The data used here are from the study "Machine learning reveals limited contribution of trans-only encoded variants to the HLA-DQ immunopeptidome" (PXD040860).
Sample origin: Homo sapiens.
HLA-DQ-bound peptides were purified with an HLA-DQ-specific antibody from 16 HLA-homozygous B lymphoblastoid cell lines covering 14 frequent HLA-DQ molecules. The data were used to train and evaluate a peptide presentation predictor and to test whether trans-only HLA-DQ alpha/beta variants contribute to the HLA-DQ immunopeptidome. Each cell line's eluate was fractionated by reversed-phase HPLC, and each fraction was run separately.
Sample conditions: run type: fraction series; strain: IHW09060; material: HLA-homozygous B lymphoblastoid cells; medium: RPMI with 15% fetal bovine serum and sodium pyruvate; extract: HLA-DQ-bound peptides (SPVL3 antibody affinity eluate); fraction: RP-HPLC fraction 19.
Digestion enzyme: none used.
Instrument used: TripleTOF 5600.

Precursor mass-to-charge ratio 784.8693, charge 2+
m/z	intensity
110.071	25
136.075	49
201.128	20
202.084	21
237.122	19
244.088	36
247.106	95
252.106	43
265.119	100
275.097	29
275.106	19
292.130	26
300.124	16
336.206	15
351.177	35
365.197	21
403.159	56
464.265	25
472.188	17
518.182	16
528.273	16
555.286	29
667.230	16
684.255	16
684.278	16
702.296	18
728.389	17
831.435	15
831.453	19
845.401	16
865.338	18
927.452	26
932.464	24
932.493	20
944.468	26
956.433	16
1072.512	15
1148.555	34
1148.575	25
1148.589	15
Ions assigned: y5 (555.286), y7 +YI (831.435), y8 +T (932.493), y10 +DT (1148.555), b2-H2O (275.106), b3-H2O (403.159), b4-H2O (518.182), a2 (265.119), int(HVV) (336.206), int(NHV) (351.177), int(INH) (365.197), int(INHV) (464.265), Imm-H (110.071), Imm-Y (136.075)
Peptide: EYQDTTYINHVVS
Confidence: probable
Other possibilities: -
Calculated mass: 1567.7155 Da | Taxon: Homo sapiens | Residues the ladder does not order: E1-Q3, D4-T5, Y7-I8, N9-S13